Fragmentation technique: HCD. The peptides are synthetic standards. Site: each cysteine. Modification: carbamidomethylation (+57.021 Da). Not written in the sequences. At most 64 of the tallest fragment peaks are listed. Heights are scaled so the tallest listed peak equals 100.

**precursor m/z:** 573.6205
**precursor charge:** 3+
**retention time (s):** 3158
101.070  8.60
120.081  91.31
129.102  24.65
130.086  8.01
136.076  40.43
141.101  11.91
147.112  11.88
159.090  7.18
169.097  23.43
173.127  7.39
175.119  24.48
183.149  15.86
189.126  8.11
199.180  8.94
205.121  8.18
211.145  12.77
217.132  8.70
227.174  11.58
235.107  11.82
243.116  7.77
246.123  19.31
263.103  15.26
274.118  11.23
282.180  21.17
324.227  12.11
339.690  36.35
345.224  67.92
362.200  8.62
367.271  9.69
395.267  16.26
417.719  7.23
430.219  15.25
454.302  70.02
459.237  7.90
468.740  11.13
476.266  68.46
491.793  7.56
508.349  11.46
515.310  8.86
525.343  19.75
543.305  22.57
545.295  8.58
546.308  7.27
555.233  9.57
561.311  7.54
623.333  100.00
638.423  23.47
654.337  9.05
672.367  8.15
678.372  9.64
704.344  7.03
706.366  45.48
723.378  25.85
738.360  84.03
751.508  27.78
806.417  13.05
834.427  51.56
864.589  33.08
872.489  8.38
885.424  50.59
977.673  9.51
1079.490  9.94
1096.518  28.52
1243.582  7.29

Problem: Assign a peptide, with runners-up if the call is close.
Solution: {"SWRLYQFDFMGLR": "very high, 99%"}

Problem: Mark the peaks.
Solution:
623.333: y5+
120.081: immonium F
738.360: y6+
476.266: y4+
345.224: y3+
834.427: b6+
885.424: y7+
706.366: b5+
136.076: immonium Y
1096.518: b8+
723.378: y11++
175.119: y1+
543.305: b4+
246.123: a2+
263.103: int FD
430.219: b3+
235.107: int FD-CO
274.118: b2+
1079.490: b8-NH3+
678.372: a5+
515.310: a4+
101.070: immonium Q
459.237: y4-NH3+
561.311: int RLYQ
1243.582: b9+
417.719: b6++
159.090: immonium W

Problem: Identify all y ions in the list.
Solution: y1, y3, y4, y5, y6, y7 and y11.

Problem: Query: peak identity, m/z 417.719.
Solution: Assignment for m/z 417.719: b6++, i.e. the first 6 residues (SWRLYQ), charge 2+.

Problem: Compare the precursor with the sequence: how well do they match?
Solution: Compared with the calculated m/z (573.6206), the error amounts to -0.1 ppm.

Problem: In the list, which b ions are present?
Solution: b2, b3, b4, b5, b6, b8 and b9.